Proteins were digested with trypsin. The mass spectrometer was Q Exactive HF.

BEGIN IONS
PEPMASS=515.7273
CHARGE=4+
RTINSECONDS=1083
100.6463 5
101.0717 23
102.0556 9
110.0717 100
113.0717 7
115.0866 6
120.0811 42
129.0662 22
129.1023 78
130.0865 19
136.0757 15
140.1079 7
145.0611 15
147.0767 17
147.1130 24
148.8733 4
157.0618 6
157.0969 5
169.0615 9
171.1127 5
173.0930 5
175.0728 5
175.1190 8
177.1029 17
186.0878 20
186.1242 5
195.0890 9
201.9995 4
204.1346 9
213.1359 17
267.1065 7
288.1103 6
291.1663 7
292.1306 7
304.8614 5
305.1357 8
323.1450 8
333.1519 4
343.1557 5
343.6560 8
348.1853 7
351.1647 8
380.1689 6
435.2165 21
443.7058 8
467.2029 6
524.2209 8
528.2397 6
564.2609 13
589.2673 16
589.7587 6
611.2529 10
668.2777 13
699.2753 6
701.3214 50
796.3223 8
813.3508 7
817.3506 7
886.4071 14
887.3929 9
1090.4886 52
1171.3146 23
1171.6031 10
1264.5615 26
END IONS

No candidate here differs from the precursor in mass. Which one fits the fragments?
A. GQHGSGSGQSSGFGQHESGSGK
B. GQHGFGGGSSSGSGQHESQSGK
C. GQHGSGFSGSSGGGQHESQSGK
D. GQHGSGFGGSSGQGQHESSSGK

A

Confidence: 99%
Interpreted peaks: 110.0717: immonium H, 129.1023: y(1)-H2O, 1090.4886: y(11), 701.3214: y(7), 120.0811: immonium F, 1264.5615: y(13), 147.1130: y(1), 101.0717: immonium Q, 435.2165: y(5), 186.0878: b(2), 130.0865: y(1)-NH3, 147.0767: internal SS-CO, 589.2673: y(12)++, 145.0611: internal GS, 886.4071: y(9), 668.2777: b(8), 564.2609: y(6), 611.2529: b(7), 102.0556: immonium E, 204.1346: y(2), 195.0890: internal HG, 169.0615: b(2)-NH3, 524.2209: b(6), 796.3223: b(9), 351.1647: y(7)++, 305.1357: b(3)-H2O, 323.1450: b(3), 443.7058: y(9)++, 348.1853: y(4), 813.3508: b(17)++, 291.1663: y(3), 292.1306: internal SGF, 267.1065: internal HE, 380.1689: b(4), 157.0618: internal SS-H2O, 467.2029: b(5), 175.0728: internal SS, 186.1242: y(2)-H2O